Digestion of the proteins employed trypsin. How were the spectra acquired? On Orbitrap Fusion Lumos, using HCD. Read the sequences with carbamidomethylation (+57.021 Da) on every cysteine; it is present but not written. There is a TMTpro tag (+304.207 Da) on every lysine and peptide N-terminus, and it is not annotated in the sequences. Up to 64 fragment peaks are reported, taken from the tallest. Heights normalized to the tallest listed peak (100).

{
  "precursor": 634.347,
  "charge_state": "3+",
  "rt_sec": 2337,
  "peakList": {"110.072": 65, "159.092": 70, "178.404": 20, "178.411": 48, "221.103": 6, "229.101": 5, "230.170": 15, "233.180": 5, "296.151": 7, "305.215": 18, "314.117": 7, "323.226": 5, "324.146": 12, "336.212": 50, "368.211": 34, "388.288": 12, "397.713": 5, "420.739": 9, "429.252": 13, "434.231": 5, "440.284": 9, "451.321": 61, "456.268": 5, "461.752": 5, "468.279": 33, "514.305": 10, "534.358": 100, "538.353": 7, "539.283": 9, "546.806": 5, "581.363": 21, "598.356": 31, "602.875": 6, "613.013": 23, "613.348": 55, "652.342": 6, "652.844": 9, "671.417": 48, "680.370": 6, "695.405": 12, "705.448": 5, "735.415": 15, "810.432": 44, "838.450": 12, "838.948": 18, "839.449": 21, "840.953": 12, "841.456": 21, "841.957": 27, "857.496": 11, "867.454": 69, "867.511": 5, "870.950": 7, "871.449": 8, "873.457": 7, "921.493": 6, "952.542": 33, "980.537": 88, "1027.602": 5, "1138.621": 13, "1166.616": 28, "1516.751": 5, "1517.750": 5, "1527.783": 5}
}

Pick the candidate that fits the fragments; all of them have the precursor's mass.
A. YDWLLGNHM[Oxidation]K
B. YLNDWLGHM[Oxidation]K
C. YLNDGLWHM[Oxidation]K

C, sequence YLNDGLWHM[Oxidation]K. The b and y ion matches total 7 for A, 10 for B and 13 for C.

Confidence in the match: 0.99
Annotated peaks: {"y_1 +K": 451.321, "y_2 +M[Oxidation]": 598.356, "y_3 +H": 735.415, "y_3(2+)": 368.211, "y_4 +W": 921.493, "b_1 +Y": 468.279, "b_2 +L": 581.363, "b_3 +N": 695.405, "b_4 +D": 810.432, "b_5 +G": 867.454, "b_6 +L": 980.537, "b_7 +W": 1166.616, "b_8(2+) +H": 652.342, "y_2-CH4SO": 534.358, "y_3-CH4SO": 671.417, "y_3-CH4SO(2+)": 336.212, "y_4-CH4SO": 857.496, "y_6-CH4SO": 1027.602, "a_1": 440.284, "a_6": 952.542, "a_7": 1138.621, "precursor-CH4SO(3+)": 613.013, "int WH-CO": 296.151, "int WH": 324.146, "H immonium": 110.072, "W immonium": 159.092, "cleaved tag": 305.215, "b_8(2+) 13C": 652.844}